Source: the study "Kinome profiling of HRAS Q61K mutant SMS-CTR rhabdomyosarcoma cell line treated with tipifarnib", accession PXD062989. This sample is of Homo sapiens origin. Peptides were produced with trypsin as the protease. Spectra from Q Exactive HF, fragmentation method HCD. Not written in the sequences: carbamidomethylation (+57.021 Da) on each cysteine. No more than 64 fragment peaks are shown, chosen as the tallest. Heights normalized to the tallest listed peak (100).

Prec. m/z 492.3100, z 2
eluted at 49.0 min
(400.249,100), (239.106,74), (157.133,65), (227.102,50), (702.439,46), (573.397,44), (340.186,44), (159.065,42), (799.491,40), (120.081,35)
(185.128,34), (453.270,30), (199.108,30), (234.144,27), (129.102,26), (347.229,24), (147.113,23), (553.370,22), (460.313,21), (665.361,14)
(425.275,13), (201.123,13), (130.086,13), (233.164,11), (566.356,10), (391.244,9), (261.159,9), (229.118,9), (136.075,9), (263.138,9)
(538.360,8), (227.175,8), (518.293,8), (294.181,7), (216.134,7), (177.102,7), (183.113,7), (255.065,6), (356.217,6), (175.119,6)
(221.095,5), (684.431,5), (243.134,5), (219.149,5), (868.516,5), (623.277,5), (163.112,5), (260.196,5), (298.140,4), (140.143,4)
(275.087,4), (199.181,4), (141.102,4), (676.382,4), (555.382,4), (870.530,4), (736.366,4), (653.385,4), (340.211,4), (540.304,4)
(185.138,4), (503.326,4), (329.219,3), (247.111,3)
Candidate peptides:
1. LAPEIILSK - 0.99
Mods: none | Chemical formula: C46H82N10O13 | Theoretical neutral mass: 982.6063 Da | Matched intensity: 67% | Bond coverage: 8 of 8 | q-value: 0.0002 | Cleavage: one end was not made by the enzyme
Interpreted peaks: 129.10 y1-H2O, 130.09 y1-NH3, 147.11 y1, 157.13 a2, 183.11 int LS-H2O, 185.13 b2, 199.11 int PE-CO, 199.18 int II-CO, 201.12 int LS, 216.13 y2-H2O, 227.10 int PE, 227.18 int II, 234.14 y2, 243.13 int EI, 298.14 int APE, 329.22 y3-H2O, 340.19 int PEI, 347.23 y3, 356.22 int EII, 391.24 y7-H2O++, 400.25 y7++, 453.27 int PEII, 460.31 y4, 555.38 y5-H2O, 566.36 int PEIIL, 573.40 y5, 653.39 int PEIILS, 684.43 y6-H2O, 702.44 y6, 799.49 y7, 870.53 y8